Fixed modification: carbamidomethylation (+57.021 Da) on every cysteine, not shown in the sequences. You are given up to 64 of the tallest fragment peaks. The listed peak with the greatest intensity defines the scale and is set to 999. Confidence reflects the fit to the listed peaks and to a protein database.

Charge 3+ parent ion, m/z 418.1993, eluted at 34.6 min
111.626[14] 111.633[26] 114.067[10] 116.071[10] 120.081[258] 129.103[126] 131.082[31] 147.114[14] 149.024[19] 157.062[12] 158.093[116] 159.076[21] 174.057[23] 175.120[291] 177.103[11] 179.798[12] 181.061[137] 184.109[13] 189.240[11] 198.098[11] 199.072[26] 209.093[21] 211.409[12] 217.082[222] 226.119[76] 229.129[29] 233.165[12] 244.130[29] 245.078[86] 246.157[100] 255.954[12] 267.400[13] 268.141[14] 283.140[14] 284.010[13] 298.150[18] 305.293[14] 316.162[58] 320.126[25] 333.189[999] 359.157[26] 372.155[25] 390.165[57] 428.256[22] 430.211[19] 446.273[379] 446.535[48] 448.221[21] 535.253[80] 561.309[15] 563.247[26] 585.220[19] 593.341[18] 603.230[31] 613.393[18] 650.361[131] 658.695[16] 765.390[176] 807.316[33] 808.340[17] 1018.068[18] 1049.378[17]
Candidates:
  DEDKDGFISAR (confidence 99%)
PTMs: none
Chemical formula: C52H81N15O21
Share of listed intensity explained: 74%
Backbone bonds with an ion: 8 of 10
Measured neutral mass: 1251.576 Da
Labelled peaks: 120.081 is Imm-F; 131.082 is int(SA-28); 158.093 is y1-17; 159.076 is int(SA); 175.120 is y1; 217.082 is a2; 229.129 is y2-17; 244.130 is int(DK); 245.078 is b2; 246.157 is y2; 316.162 is y3-17; 320.126 is int(DGF); 333.189 is y3; 359.157 is int(DKD); 446.273 is y4; 448.221 is int(KDGF); 585.220 is b5-18; 593.341 is y5; 603.230 is b5; 650.361 is y6; 765.390 is y7; 807.316 is b7

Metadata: The sample originates from Homo sapiens. Fragmentation used: HCD.